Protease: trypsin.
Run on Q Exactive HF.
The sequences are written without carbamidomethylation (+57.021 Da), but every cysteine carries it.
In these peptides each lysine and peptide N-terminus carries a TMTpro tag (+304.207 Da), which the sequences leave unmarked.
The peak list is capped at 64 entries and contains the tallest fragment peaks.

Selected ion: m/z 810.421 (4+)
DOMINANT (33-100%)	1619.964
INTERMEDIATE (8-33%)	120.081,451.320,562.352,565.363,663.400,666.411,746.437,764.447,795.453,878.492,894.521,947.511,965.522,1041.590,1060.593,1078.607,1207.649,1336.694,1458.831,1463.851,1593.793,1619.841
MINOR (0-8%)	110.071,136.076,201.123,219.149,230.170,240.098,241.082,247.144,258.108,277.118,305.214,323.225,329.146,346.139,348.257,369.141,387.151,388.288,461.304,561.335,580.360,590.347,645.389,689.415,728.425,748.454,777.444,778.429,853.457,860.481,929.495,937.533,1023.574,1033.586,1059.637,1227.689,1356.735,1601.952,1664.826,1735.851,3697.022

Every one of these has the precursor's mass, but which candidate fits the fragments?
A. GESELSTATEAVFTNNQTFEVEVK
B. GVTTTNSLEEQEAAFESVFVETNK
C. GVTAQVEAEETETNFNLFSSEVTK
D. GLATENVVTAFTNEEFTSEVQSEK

B
b and y ions with a match: 2 for A, 19 for B, 4 for C and 5 for D.

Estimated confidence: 0.99
Interpreted peaks: 120.081 immonium F; 201.123 internal VT; 219.149 internal VF-CO; 240.098 internal EQ-H2O; 247.144 internal VF; 258.108 internal EQ; 277.118 internal FE; 305.214 whole tag; 329.146 internal QEA; 369.141 internal EEQ-H2O; 387.151 internal EEQ; 451.320 y1; 461.304 b2; 562.352 b3; 565.363 y2; 645.389 b4-H2O; 663.400 b4; 666.411 y3; 746.437 b5-H2O; 764.447 b5; 777.444 y4-H2O; 778.429 y4-NH3; 795.453 y4; 860.481 b6-H2O; 878.492 b6; 894.521 y5; 937.533 a7; 947.511 b7-H2O; 965.522 b7; 1023.574 y6-H2O; 1041.590 y6; 1060.593 b8-H2O; 1078.607 b8; 1207.649 b9; 1227.689 y8; 1336.694 b10; 1356.735 y9; 1593.793 b12; 1619.841 precursor++; 1664.826 b13